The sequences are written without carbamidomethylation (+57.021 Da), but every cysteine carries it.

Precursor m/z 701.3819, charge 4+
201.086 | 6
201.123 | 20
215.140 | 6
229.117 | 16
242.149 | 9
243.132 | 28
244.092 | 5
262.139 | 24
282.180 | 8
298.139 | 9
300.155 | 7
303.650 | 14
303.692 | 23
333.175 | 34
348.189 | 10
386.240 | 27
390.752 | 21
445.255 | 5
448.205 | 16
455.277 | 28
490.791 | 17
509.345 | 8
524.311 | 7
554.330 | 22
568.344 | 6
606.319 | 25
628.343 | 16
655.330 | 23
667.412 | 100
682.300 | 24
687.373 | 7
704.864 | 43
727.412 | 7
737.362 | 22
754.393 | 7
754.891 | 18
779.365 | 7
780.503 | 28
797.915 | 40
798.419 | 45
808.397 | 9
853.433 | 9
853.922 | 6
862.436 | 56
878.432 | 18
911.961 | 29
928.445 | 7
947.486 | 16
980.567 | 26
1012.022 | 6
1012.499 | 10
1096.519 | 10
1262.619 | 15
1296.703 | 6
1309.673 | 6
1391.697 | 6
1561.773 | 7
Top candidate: SAKVPAILEAVESVVGRPAFVSFDADK (near certain, 99%)
Mods: none | Formula: C127H204N32O39 | Share of listed intensity explained: 77% | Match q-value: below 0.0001 | Measured neutral mass: 2801.498 Da
Annotated peaks:
internal EA	201.086
internal VE-CO	201.123
internal LE-CO	215.140
internal VE	229.117
b5 2+	242.149
internal LE	243.132
y2	262.139
internal PAI	282.180
y5 2+	298.139
internal EAV	300.155
y3	333.175
b4	386.240
b8 2+	390.752
y4	448.205
b9 2+	455.277
b10 2+	490.791
internal PAILE	524.311
b6	554.330
y12 2+	655.330
b7	667.412
y6	682.300
y13 2+	704.864
y14 2+	754.393
b8	780.503
y15 2+	797.915
y15 2+ M+1	798.419
y16-H2O 2+	853.433
y16-NH3 2+	853.922
y16 2+	862.436
y17 2+	911.961
y8	928.445
y18 2+	947.486
b10	980.567
y19 2+	1012.022
y10	1096.519
y12	1309.673
y13-NH3	1391.697

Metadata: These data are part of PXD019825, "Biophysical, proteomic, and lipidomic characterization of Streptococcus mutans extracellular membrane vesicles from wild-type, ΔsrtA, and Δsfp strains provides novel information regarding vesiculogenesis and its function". The sample originates from Streptococcus mutans serotype C. The sample: material: cytoplasmic membrane; medium: Terleckyj defined medium; genotype: wild type. The digestion used trypsin. Spectra were acquired on Q Exactive HF.